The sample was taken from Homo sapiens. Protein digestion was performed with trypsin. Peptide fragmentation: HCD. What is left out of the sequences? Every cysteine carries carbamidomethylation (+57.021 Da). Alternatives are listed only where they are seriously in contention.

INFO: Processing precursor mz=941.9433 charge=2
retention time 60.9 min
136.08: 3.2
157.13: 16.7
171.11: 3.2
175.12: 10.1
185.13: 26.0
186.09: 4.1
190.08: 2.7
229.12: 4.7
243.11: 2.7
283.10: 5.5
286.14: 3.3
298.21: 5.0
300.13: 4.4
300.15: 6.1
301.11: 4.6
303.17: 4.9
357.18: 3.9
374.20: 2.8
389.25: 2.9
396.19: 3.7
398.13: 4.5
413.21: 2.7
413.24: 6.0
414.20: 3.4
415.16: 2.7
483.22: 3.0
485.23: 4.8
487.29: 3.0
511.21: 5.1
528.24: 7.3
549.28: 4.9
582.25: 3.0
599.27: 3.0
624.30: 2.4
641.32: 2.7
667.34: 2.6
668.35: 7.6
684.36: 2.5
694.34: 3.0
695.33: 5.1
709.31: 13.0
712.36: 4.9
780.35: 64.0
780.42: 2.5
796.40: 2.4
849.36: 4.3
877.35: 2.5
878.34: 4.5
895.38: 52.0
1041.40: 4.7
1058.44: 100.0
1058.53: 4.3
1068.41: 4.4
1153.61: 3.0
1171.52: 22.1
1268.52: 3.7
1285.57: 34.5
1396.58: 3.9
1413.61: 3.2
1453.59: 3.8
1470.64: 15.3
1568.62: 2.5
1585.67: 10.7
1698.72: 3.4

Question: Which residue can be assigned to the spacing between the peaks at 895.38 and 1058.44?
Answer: The step is 163.06; tyrosine (Y) has residue mass 163.06 and matches it.

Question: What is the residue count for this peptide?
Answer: The peptide is 16 residues long.

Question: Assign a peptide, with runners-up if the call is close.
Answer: LALDGQNIYN[+0.9840]ACCTLR (almost certain)

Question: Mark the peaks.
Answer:
mz,ion
136.08,immonium Y
157.13,a2
175.12,y1
185.13,b2
186.09,GQ internal
229.12,LD internal
243.11,QN internal
286.14,LDG internal
298.21,b3
300.13,GQN internal
300.15,ALD internal
301.11,DGQ internal
357.18,ALDG internal
389.25,y3
413.21,GQNI internal
413.24,b4
414.20,LDGQ internal
415.16,DGQN internal
549.28,y4
684.36,a7
694.34,b7-H2O
695.33,b7-NH3
709.31,y5
712.36,b7
780.35,y6
878.34,y7-NH3
895.38,y7
1058.44,y8
1171.52,y9
1285.57,y10
1470.64,y12
1585.67,y13

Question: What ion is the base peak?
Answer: Assignment for m/z 1058.44: y8, i.e. the last 8 residues (YNACCTLR), charge 1+.

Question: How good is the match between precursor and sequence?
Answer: The calculated m/z is 941.9429, so the error is +0.4 ppm.

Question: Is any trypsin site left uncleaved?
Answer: None were missed.